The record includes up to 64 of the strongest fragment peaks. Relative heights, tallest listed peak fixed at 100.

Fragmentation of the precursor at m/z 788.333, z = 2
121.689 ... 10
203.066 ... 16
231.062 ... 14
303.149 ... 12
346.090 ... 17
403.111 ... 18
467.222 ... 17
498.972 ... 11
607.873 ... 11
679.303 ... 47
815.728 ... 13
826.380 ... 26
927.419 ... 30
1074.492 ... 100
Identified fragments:
467.222 y(3) +YER
679.303 y(5) +PD
826.380 y(6) +F
927.419 y(7) +T
1074.492 y(8) +F
231.062 b(2) +DD
346.090 b(3) +D
403.111 b(4) +G
203.066 a(2)
Peptide candidates:
1) DDDGVFTFPDYER, probability 99%
Chemical formula: C70H94N16O26
Bond coverage: 8 of 12
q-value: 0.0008
Stretches of unproven order: P9-D10, Y11-R13

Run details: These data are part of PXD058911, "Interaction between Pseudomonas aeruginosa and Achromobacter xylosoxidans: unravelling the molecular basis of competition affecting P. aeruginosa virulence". Species in the dataset: Pseudomonas aeruginosa and Achromobacter xylosoxidans. Proteins were run briefly into SDS-PAGE, excised as a single band, trypsin-digested, and the peptides analysed label-free by LC-MS/MS on a Q Exactive HF. Proteins were digested with trypsin. Tandem mass spectra were obtained on Q Exactive HF.